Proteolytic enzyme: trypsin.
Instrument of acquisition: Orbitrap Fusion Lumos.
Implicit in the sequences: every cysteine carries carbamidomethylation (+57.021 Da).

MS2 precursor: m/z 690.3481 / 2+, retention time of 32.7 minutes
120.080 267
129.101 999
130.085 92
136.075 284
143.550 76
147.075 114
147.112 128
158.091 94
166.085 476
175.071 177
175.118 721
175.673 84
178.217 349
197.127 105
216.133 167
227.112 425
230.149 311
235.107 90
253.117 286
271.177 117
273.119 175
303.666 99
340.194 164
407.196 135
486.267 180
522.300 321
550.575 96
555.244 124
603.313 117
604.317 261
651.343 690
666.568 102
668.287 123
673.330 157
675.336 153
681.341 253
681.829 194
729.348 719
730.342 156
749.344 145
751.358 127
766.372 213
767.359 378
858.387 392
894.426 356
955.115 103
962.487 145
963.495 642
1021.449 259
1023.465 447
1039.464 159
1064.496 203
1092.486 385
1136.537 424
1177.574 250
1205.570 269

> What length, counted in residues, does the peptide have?
It has 11 residues.

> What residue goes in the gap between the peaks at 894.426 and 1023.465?
The step is 129.039; glutamate (E) has residue mass 129.043 and matches it.

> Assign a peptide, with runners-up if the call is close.
SRLEQDEYALR
ID confidence: 99%

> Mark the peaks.
175.118 -> y1, 729.348 -> b6, 651.343 -> y5, 1023.465 -> y8, 227.112 -> b2-NH3, 858.387 -> b7, 1092.486 -> b9, 894.426 -> y7, 522.300 -> y4, 136.075 -> imm(Y), 1205.570 -> b10, 1021.449 -> b8, 681.341 -> precursor-H2O++, 1177.574 -> a10, 766.372 -> y6, 1064.496 -> a9, 681.829 -> precursor-NH3++, 486.267 -> b4, 340.194 -> b3-NH3, 749.344 -> y6-NH3, 271.177 -> y2-NH3, 158.091 -> y1-NH3, 235.107 -> YA internal

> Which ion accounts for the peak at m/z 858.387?
m/z 858.387, ion b7, the first 7 residues (SRLEQDE), charge 1+.

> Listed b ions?
b4, b6, b7, b8, b9 and b10.